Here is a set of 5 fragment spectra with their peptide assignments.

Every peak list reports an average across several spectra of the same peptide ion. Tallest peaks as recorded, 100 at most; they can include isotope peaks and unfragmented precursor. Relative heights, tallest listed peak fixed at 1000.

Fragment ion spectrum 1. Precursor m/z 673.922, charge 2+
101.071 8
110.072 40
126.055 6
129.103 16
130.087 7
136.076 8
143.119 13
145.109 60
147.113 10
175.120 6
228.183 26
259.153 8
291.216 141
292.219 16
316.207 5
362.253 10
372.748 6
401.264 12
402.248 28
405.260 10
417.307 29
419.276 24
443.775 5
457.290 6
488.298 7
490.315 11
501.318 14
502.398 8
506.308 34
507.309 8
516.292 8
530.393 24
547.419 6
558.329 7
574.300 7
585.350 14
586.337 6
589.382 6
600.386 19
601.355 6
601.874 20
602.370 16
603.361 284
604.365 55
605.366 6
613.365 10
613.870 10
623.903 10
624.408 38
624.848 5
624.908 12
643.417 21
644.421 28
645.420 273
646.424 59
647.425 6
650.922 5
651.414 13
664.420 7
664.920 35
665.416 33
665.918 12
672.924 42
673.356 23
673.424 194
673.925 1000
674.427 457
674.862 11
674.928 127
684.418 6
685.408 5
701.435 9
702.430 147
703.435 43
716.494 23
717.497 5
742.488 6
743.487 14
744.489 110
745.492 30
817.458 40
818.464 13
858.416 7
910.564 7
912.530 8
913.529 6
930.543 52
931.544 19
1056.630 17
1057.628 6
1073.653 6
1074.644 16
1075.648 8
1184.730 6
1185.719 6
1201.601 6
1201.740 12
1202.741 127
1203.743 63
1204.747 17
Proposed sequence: [+144.1021]-K[+144.1021]LDVPSQK[+144.1021]
Match probability: 99%
Identified fragments: 101.071 Imm-Q | 145.109 intact tag | 291.216 y1 | 292.219 y1 iso1 | 372.748 b4++ | 401.264 y2-H2O | 402.248 y2-NH3 | 417.307 b1 | 419.276 y2 | 488.298 y3-H2O | 502.398 a2 | 506.308 y3 | 507.309 y3 iso1 | 530.393 b2 | 585.350 y4-H2O | 586.337 y4-NH3 | 603.361 y4 | 604.365 y4 iso1 | 605.366 y4 iso2 | 645.420 b3 | 646.424 b3 iso1 | 647.425 b3 iso2 | 664.920 precursor-H2O++ | 665.416 precursor-H2O++ iso1 | 665.918 precursor-H2O++ iso2 | 673.925 precursor++ | 674.427 precursor++ iso1 | 674.928 precursor++ iso2 | 684.418 y5-H2O | 685.408 y5-NH3 | 702.430 y5 | 703.435 y5 iso1 | 716.494 a4 | 717.497 a4 iso1 | 744.489 b4 | 745.492 b4 iso1 | 817.458 y6 | 818.464 y6 iso1 | 910.564 b6-H2O | 912.530 y7-H2O | 913.529 y7-H2O iso1 | 930.543 y7 | 931.544 y7 iso1 | 1056.630 b7 | 1057.628 b7 iso1

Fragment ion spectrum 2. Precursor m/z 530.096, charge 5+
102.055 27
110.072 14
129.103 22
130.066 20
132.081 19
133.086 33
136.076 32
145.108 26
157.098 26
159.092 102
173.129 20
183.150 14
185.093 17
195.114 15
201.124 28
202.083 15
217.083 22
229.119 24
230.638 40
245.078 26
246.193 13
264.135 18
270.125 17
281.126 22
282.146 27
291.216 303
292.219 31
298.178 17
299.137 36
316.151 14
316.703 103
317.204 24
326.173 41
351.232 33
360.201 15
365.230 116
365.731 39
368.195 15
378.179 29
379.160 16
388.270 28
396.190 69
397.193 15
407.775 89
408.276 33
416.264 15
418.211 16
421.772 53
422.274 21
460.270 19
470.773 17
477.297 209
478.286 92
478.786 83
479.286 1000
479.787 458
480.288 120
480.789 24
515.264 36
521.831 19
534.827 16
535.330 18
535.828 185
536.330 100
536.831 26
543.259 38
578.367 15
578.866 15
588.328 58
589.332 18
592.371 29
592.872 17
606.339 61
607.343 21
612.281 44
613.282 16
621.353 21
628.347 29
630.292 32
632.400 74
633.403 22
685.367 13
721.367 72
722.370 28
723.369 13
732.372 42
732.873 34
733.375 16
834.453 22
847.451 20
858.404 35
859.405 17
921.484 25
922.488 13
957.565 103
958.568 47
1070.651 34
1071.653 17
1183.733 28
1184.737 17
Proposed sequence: [+144.1021]-K[+144.1021]TNPLDLLPPSNFSLDEWK[+144.1021]
Match probability: 99%
Identified fragments: 102.055 Imm-E | 145.108 intact tag | 157.098 internal PS-CO | 159.092 Imm-W | 173.129 internal SL-CO | 185.093 internal PS | 195.114 internal PP | 201.124 internal SL | 202.083 internal SN | 217.083 internal DE-CO | 229.119 internal LD | 230.638 y2-NH3++ | 245.078 internal DE | 264.135 internal PPS-H2O | 281.126 internal PSN-H2O | 282.146 internal PPS | 291.216 y1 | 292.219 y1 iso1 | 299.137 internal PSN | 316.151 internal SLD | 316.703 b3++ | 317.204 b3++ iso1 | 326.173 internal PLD | 365.230 b4++ | 365.731 b4++ iso1 | 396.190 internal PPSN | 397.193 internal PPSN iso1 | 421.772 b5++ | 422.274 b5++ iso1 | 460.270 y2-NH3 | 470.773 b6-NH3++ | 477.297 y2 | 479.286 b6++ | 479.787 b6++ iso1 | 480.288 b6++ iso2 | 480.789 b6++ iso3 | 535.828 b7++ | 536.330 b7++ iso1 | 536.831 b7++ iso2 | 543.259 internal PPSNF | 588.328 y3-H2O | 589.332 y3-H2O iso1 | 592.371 b8++ | 592.872 b8++ iso1 | 606.339 y3 | 607.343 y3 iso1 | 630.292 internal PPSNFS | 632.400 b3 | 633.403 b3 iso1 | 721.367 y4 | 722.370 y4 iso1 | 723.369 y4 iso2 | 732.372 y11++ | 732.873 y11++ iso1 | 733.375 y11++ iso2 | 834.453 y5 | 921.484 y6 | 922.488 y6 iso1 | 957.565 b6 | 958.568 b6 iso1 | 1070.651 b7 | 1071.653 b7 iso1 | 1183.733 b8 | 1184.737 b8 iso1

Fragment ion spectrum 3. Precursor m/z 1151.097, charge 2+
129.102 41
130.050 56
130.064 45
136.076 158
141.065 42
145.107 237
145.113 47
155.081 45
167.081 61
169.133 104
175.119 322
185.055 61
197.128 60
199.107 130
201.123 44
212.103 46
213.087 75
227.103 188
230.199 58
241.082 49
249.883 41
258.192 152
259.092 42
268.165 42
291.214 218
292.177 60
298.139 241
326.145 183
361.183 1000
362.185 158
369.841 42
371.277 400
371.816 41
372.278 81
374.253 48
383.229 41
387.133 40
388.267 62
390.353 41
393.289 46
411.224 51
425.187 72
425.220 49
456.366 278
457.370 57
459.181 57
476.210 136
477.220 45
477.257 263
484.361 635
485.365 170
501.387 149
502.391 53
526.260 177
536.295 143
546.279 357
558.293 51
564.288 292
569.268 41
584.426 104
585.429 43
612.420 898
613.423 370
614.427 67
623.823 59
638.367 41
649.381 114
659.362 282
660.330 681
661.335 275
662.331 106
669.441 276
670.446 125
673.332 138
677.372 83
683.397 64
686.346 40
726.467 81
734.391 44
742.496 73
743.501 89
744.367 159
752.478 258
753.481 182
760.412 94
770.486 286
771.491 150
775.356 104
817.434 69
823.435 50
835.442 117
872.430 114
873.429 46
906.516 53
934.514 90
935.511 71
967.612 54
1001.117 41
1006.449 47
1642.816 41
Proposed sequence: [+144.1021]-ILLQGTPVAQMTEDAVDAER
Match probability: 99%
Identified fragments: 145.107 intact tag | 175.119 y1 | 230.199 a1 | 258.192 b1 | 268.165 internal PVA | 371.277 b2 | 372.278 b2 iso1 | 456.366 a3 | 457.370 a3 iso1 | 484.361 b3 | 485.365 b3 iso1 | 584.426 a4 | 585.429 a4 iso1 | 612.420 b4 | 613.423 b4 iso1 | 614.427 b4 iso2 | 660.330 y6 | 661.335 y6 iso1 | 662.331 y6 iso2 | 669.441 b5 | 670.446 b5 iso1 | 742.496 a6 | 752.478 b6-H2O | 753.481 b6-H2O iso1 | 770.486 b6 | 771.491 b6 iso1 | 775.356 y7

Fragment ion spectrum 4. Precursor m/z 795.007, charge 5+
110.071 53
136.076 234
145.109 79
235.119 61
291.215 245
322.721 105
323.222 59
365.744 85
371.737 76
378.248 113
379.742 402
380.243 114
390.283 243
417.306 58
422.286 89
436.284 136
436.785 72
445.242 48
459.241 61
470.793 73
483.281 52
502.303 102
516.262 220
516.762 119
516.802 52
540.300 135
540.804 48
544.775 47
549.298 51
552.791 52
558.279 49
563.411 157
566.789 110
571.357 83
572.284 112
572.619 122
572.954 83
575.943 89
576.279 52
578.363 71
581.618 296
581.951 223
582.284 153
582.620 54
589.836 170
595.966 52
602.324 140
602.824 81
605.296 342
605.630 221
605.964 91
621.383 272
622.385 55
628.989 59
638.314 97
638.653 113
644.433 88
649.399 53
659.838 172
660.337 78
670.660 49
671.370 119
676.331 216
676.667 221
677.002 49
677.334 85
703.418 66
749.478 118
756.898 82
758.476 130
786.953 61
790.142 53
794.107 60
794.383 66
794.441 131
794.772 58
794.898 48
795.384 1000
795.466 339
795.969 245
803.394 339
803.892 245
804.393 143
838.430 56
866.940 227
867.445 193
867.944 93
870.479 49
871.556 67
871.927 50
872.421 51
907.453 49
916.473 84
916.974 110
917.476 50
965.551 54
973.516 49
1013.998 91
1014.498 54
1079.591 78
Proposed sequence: [+144.1021]-K[+144.1021]VQNLC[+57.0215]GDDTADHAVNIVGYGNYVNSEGEK[+144.1021]K[+144.1021]
Match probability: 99%
Identified fragments: 110.071 Imm-H | 136.076 Imm-Y | 145.109 intact tag | 291.215 y1 | 322.721 b3++ | 323.222 b3++ iso1 | 379.742 b4++ | 380.243 b4++ iso1 | 417.306 b1 | 436.284 b5++ | 436.785 b5++ iso1 | 483.281 y6++ | 540.300 y7++ | 540.804 y7++ iso1 | 563.411 y2 | 581.618 b13+++ | 581.951 b13+++ iso1 | 582.284 b13+++ iso2 | 582.620 b13+++ iso3 | 589.836 y8++ | 602.324 b8++ | 602.824 b8++ iso1 | 605.296 b14+++ | 605.630 b14+++ iso1 | 605.964 b14+++ iso2 | 638.314 b15+++ | 638.653 b15+++ iso1 | 644.433 b3 | 659.838 b9++ | 660.337 b9++ iso1 | 671.370 y9++ | 676.331 b16+++ | 676.667 b16+++ iso1 | 677.002 b16+++ iso2 | 677.334 b16+++ iso3 | 749.478 y4 | 756.898 y11++ | 758.476 b4 | 803.394 b12++ | 803.892 b12++ iso1 | 804.393 b12++ iso2 | 838.430 y12++ | 866.940 y13++ | 867.445 y13++ iso1 | 867.944 y13++ iso2 | 871.556 b5 | 871.927 b13++ | 872.421 b13++ iso1 | 916.473 y14++ | 916.974 y14++ iso1 | 917.476 y14++ iso2 | 965.551 y6 | 1013.998 b16++ | 1014.498 b16++ iso1 | 1079.591 y7

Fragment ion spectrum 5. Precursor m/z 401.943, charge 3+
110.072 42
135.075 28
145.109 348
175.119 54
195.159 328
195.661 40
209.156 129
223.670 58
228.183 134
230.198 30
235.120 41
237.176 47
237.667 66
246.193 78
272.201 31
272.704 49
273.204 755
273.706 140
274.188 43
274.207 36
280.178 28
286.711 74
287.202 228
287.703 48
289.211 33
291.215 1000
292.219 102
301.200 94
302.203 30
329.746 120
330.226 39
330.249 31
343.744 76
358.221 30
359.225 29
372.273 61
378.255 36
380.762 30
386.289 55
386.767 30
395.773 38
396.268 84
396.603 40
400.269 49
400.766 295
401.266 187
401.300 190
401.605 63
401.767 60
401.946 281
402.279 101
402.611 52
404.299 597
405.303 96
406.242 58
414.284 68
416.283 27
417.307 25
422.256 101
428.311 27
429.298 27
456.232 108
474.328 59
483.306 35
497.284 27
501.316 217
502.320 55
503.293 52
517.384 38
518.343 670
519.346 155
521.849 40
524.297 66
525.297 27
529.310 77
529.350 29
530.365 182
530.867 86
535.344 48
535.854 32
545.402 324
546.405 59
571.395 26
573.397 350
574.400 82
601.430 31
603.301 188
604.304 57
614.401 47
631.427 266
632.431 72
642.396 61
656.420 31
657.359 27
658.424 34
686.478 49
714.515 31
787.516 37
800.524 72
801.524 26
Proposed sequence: [+144.1021]-K[+144.1021]GVINLK[+144.1021]
Match probability: 90%
Also possible: [+144.1021]-GK[+144.1021]VLNLK[+144.1021], probability 10%
Identified fragments, assuming the first: 145.109 intact tag | 209.156 b1++ | 237.667 b2++ | 273.204 y1-H2O | 274.188 y1-NH3 | 274.207 y1-H2O iso1 | 287.202 b3++ | 287.703 b3++ iso1 | 291.215 y1 | 292.219 y1 iso1 | 343.744 b4++ | 386.289 y2-H2O | 396.268 precursor-NH3+++ | 396.603 precursor-NH3+++ iso1 | 401.946 precursor+++ | 402.279 precursor+++ iso1 | 402.611 precursor+++ iso2 | 404.299 y2 | 405.303 y2 iso1 | 417.307 b1 | 474.328 b2 | 501.316 y3-NH3 | 502.320 y3-NH3 iso1 | 518.343 y3 | 519.346 y3 iso1 | 545.402 a3 | 546.405 a3 iso1 | 573.397 b3 | 574.400 b3 iso1 | 614.401 y4-NH3 | 631.427 y4 | 632.431 y4 iso1 | 686.478 b4 | 787.516 y6 | 800.524 b5 | 801.524 b5 iso1

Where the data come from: Sample: Plasmodium falciparum. How were the ions fragmented? By HCD.